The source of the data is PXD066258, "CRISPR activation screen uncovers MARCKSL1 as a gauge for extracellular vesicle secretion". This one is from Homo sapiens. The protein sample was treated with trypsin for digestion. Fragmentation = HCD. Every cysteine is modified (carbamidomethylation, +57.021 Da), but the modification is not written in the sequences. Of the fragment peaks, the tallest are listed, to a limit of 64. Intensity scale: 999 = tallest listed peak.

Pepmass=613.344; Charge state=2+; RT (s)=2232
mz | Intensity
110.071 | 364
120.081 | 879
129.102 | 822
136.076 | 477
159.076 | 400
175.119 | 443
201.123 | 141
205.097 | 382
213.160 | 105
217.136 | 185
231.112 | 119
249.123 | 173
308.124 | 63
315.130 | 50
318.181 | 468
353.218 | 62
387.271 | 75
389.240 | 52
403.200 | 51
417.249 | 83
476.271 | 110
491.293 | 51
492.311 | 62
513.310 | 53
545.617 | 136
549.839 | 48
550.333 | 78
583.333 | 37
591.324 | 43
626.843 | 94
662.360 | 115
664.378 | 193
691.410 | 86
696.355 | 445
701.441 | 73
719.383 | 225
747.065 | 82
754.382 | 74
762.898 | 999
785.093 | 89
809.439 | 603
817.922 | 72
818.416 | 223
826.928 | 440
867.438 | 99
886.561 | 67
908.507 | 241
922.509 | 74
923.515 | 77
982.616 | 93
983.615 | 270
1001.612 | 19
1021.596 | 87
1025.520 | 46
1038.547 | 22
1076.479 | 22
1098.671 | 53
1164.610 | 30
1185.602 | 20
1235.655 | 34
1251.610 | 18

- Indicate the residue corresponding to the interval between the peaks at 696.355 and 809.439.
  The spacing of 113.084 matches leucine or isoleucine (L/I), whose residue mass is 113.084.

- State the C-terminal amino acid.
  Lysine, K.

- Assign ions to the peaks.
  120.081 F immonium, 129.102 y1-H2O, 136.076 Y immonium, 205.097 b2, 308.124 int. GYS, 318.181 b3, 389.240 y3, 417.249 b4, 476.271 y4, 696.355 y6, 809.439 y7, 908.507 y8, 1021.596 y9

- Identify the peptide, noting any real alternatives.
  GFLVIGYSLEK (prob. 99%)

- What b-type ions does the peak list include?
  b2, b3 and b4.

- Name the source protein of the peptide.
  Lipopolysaccharide-responsive and beige-like anchor protein (LRBA, P50851), residues 524 to 534.